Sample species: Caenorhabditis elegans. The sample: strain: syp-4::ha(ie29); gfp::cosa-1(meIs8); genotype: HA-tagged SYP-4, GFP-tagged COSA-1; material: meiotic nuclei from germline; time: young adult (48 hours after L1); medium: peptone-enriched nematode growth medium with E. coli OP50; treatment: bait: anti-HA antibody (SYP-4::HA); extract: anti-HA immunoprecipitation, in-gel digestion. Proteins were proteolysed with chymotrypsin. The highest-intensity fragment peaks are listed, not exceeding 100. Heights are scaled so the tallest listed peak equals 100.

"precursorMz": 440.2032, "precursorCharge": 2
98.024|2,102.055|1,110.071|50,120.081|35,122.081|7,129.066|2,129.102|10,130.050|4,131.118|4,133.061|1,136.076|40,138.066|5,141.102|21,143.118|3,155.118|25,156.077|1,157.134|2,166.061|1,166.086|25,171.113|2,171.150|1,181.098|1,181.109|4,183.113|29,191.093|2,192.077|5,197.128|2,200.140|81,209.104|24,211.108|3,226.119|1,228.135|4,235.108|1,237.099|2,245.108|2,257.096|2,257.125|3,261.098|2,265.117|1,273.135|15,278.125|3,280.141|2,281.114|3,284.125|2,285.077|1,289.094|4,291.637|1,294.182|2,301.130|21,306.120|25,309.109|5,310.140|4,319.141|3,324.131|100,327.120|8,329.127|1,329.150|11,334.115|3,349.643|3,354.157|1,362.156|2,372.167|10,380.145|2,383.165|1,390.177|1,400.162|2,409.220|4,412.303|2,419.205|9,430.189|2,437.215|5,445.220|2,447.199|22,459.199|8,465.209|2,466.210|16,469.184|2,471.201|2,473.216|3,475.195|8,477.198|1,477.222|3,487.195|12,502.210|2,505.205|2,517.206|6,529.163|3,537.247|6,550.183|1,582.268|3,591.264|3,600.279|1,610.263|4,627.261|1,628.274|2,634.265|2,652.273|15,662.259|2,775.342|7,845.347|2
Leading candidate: NIDAHYF (0.90)
Mods: none
Calculated monoisotopic mass: 878.3923 Da
Precursor mass error: -0.5 ppm
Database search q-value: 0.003
Species: Caenorhabditis elegans
Termini: one end was not made by the enzyme
Order taken from the database: N1-I2
Assigned peaks:
324.131,internal DAH
200.140,a2
110.071,imm. H
136.076,imm. Y
120.081,imm. F
166.086,y1
466.210,y3
652.273,y5
487.195,internal DAHY
329.150,y2
372.167,internal AHY
537.247,y4
437.215,internal IDAH
228.135,b2
211.108,b2-NH3
634.265,y5-H2O